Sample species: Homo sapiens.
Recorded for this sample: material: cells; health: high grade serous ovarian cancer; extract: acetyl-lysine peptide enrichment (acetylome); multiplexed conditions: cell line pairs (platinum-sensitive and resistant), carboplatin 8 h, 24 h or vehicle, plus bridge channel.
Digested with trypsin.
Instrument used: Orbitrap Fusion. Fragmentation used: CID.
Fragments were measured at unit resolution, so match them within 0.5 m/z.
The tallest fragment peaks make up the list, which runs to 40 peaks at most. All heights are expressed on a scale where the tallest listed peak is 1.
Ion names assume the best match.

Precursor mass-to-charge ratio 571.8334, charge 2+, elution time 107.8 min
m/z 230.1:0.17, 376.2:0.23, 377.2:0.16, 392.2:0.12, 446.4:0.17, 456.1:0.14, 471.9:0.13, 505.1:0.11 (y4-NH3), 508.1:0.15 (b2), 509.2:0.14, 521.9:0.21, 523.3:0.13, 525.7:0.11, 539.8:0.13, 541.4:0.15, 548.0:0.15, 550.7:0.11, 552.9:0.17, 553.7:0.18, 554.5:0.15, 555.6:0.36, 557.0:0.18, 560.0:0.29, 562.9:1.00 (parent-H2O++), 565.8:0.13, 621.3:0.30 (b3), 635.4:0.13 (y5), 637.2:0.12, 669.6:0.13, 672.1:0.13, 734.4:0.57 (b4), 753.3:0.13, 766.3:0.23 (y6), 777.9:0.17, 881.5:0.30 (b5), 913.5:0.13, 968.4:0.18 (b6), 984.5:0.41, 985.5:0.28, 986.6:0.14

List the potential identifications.
1) (+229.16)-FMLLFSR | confident, 99%

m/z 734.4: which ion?
The signal at m/z 734.4 corresponds to b4, namely the first 4 residues (FMLL), charge 1+.

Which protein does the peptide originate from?
AP-1 complex subunit sigma-1A (AP1S1, P61966), residues 4 to 10 (shared; other genes: 1).

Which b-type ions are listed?
b2, b3, b4, b5 and b6.